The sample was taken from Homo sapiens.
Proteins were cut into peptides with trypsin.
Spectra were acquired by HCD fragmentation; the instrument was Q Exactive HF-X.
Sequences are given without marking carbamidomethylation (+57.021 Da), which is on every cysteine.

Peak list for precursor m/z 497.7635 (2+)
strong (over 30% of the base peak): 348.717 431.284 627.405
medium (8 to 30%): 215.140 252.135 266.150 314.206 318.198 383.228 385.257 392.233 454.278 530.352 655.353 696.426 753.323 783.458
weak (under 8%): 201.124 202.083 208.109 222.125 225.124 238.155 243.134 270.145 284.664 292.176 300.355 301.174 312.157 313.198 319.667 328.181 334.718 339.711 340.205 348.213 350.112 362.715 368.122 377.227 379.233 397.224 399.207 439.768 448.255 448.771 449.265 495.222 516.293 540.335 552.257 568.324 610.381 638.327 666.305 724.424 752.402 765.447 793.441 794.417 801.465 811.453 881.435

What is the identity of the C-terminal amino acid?
That is arginine (R).

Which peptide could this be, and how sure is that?
LSS[Phospho]PVLHR[Label:13C(6)], probability 0.99

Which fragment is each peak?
[(318.198, "y2"), (431.284, "y3"), (530.352, "y4"), (627.405, "y5"), (314.206, "y5++"), (881.435, "y7"), (201.124, "b2"), (368.122, "b3"), (301.174, "y2-NH3"), (610.381, "y5-NH3"), (696.426, "y6-H3PO4"), (348.717, "y6-H3PO4++"), (783.458, "y7-H3PO4"), (392.233, "y7-H3PO4++"), (270.145, "b3-H3PO4"), (350.112, "b3-H2O"), (448.771, "prec-H3PO4++")]

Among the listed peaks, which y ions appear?
y2, y3, y4, y5 and y7.

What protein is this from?
Drebrin (DBN1, Q16643), residues 140 to 147.

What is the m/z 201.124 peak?
Peak m/z 201.124 -> b2: the first 2 residues (LS), charge 1+.

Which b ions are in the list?
b2 and b3.